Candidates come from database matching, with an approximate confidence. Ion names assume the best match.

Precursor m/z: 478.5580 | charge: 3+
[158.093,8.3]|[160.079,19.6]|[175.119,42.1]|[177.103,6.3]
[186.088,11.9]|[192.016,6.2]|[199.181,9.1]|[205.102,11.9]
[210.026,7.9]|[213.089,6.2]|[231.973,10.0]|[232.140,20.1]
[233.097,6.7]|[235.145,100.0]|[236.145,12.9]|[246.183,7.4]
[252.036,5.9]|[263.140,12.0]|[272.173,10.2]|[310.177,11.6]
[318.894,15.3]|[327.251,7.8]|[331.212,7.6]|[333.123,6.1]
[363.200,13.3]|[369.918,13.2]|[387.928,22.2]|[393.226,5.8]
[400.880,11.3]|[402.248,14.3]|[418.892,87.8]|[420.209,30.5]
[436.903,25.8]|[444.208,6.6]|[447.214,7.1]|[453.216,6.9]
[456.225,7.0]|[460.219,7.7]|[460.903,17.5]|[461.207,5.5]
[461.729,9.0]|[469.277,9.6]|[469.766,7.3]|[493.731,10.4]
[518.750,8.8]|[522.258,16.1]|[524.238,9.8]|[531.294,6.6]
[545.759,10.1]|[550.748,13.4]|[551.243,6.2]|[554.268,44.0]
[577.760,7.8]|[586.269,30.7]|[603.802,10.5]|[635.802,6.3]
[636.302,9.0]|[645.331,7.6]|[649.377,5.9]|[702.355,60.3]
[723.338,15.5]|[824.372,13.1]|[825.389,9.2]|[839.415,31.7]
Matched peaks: 175.119 -> y1, 232.140 -> y2, 331.212 -> y3, 402.248 -> y4, 531.294 -> y5, 645.331 -> y6, 702.355 -> y7, 839.415 -> y8, 420.209 -> y8(2+), 493.731 -> y9(2+), 550.748 -> y10(2+), 586.269 -> y11(2+), 635.802 -> y12(2+), 263.140 -> b2, 158.093 -> y1-NH3, 461.729 -> y9-CH4SO(2+), 518.750 -> y10-CH4SO(2+), 554.268 -> y11-CH4SO(2+), 577.760 -> y11-NH3(2+), 603.802 -> y12-CH4SO(2+), 235.145 -> a2, 186.088 -> int AN, 333.123 -> int ANM(ox), 236.145 -> a2+i, 636.302 -> y12(2+)+i
Likeliest peptide: YVANM(ox)HGNEAVGR
Chance of being right: 99%
Calculated monoisotopic mass: 1432.6517 Da | Precursor mass error: +0.3 ppm | Share of listed intensity explained: 52% | Cleavages seen: 12 of 12 | Precursor neutral mass: 1432.652 Da | Order taken from the database: none

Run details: The analysed material came from Bombyx mori. Sample conditions: material: whole animal; time: pupa, day 3 post-pupation; stage: pupa. The protease here was trypsin. The mass spectrometer used was Orbitrap Exploris 480, with HCD as the fragmentation method.